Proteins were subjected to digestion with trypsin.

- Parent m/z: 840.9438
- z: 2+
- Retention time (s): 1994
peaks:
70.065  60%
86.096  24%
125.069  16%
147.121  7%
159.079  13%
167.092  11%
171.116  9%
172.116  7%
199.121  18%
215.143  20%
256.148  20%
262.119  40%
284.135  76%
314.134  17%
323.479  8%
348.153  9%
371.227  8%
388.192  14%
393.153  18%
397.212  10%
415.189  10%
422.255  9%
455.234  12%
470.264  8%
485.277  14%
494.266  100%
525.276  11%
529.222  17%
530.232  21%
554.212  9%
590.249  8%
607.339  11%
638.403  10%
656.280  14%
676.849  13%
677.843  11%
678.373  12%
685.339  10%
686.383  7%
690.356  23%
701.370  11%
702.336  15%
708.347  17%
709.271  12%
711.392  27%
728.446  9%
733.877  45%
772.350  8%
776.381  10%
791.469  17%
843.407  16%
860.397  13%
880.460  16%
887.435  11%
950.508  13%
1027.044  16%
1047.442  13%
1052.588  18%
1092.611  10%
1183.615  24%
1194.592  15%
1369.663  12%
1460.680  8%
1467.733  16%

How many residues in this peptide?
14 residues in total.

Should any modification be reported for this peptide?
No modifications to list.

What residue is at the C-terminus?
Lysine, K.

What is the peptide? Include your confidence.
ITPWMNFLALPSYK
Posterior probability: 0.99

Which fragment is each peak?
70.07 (immonium P); 86.10 (immonium L/I); 215.14 (b2+); 348.15 (PSY internal); 393.15 (MNF internal); 397.21 (y3+); 494.27 (y4+); 529.22 (PWMN internal); 607.34 (y5+); 676.85 (y11-NH3++); 678.37 (y6+); 685.34 (y11++); 733.88 (y12++); 791.47 (y7+); 1052.59 (y9+); 1183.62 (y10+); 1369.66 (y11+)

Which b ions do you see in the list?
b2.

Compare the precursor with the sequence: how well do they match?
Error -0.9 ppm vs. calculated m/z 840.9445.